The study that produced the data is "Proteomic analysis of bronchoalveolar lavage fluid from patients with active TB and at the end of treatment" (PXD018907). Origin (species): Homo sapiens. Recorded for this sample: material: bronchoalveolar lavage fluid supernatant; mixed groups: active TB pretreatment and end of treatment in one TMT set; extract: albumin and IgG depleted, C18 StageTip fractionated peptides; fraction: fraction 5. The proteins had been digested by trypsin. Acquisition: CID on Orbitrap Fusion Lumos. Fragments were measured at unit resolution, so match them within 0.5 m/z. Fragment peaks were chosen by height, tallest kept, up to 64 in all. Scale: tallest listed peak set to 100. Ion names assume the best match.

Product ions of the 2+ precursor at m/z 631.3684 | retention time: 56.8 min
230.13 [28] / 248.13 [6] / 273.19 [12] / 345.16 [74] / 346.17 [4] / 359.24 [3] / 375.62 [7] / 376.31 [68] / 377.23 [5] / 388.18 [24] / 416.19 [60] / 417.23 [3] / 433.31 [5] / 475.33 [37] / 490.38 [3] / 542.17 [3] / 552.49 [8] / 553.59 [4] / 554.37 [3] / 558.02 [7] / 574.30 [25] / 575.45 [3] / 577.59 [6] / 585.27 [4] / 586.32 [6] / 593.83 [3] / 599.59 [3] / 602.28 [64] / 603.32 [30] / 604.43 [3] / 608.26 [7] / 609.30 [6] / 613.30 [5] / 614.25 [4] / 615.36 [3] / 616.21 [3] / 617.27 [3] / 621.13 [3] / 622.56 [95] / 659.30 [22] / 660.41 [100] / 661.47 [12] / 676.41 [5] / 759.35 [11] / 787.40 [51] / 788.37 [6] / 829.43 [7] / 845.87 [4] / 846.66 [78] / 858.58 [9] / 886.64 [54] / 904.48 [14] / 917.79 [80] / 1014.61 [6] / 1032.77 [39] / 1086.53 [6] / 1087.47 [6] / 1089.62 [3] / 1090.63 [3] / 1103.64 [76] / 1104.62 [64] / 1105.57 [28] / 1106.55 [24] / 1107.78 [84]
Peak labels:
- 660.41: y4+
- 622.56: prec-H2O++
- 846.66: y5+
- 345.16: b1+
- 376.31: y1+
- 602.28: b3+
- 416.19: b2+
- 787.40: b5+
- 475.33: y2+
- 574.30: a3+
- 388.18: a2+
- 659.30: b4+
- 661.47: y4+ isotope
- 759.35: a5+
- 829.43: y5-NH3+
- 586.32: y3-NH3+
- 788.37: b5+ isotope
- 377.23: y1+ isotope
- 359.24: y1-NH3+
- 417.23: b2+ isotope
Top hit: [TMT6plex]-DAWGQVK[TMT6plex]
Estimated probability: 0.98
Mods: a TMT 6/10/11-plex tag on the N-terminus and a TMT 6/10/11-plex tag on K7
Molecular formula: C52[13C]8H94N12[15N]2O15
Theoretical neutral mass: 1260.7232 Da
Backbone bonds with an ion: 6 of 6
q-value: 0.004
Source protein: Neutrophil cytosol factor 2 (NCF2, P19878)
Measured neutral mass: 1260.722 Da
Order not shown by the fragments: none